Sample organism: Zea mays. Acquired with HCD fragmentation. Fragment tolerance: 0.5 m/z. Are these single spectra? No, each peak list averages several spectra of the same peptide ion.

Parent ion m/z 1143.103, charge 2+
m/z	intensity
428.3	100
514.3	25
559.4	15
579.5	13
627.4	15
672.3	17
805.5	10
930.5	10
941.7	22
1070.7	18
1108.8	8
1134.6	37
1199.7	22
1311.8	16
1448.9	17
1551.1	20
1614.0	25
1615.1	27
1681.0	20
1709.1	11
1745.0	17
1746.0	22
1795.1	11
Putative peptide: NTVIIMTSNLGAEHLLAGM[Oxidation]VGK
Posterior probability: 0.90
Molecular formula: C98H169N27O31S2; Intensity explained: 53%; Residues whose order the peaks leave open: N1-I4, T7-N9, L10-E13, H14-K22
Fragment matches: 941.7 (y9); 1311.8 (y13); 1614.0 (y16); 1745.0 (y17); 428.3 (b4); 672.3 (b6); 1070.7 (y10 or b10-NH3); 1615.1 (y16 iso1); 1746.0 (y17 iso1)